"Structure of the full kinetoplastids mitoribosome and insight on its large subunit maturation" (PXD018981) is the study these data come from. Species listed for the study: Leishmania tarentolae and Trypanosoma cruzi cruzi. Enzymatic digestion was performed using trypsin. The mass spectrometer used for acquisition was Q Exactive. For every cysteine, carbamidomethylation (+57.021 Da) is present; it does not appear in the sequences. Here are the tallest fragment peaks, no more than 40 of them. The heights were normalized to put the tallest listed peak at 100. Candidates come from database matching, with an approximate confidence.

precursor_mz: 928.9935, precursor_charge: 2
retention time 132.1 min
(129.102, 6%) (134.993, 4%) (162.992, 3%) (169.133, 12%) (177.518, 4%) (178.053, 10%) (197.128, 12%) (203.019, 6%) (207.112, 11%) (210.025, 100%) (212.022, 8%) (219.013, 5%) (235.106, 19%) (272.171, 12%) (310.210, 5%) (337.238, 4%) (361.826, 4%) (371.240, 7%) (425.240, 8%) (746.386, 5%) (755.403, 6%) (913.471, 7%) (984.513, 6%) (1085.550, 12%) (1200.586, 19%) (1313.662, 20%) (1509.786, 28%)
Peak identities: 169.133 = int PV-28, 197.128 = int PV, 207.112 = a2, 235.106 = b2, 272.171 = y2, 310.210 = int LPV, 371.240 = y3, 425.240 = int PVID, 746.386 = y14-18^2+, 755.403 = y14^2+, 913.471 = y8, 984.513 = y9, 1085.550 = y10, 1200.586 = y11, 1313.662 = y12, 1509.786 = y14
Sequence: SFLPVIDTAENEAVVPR [99%]
PTMs: none
Mass error: +2.4 ppm
Explained intensity: 55%
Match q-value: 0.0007
Species: Trypanosoma cruzi
Measured neutral mass: 1855.972 Da
Residues whose order the peaks leave open: S1-F2, P4-V5, E10-V14, P16-R17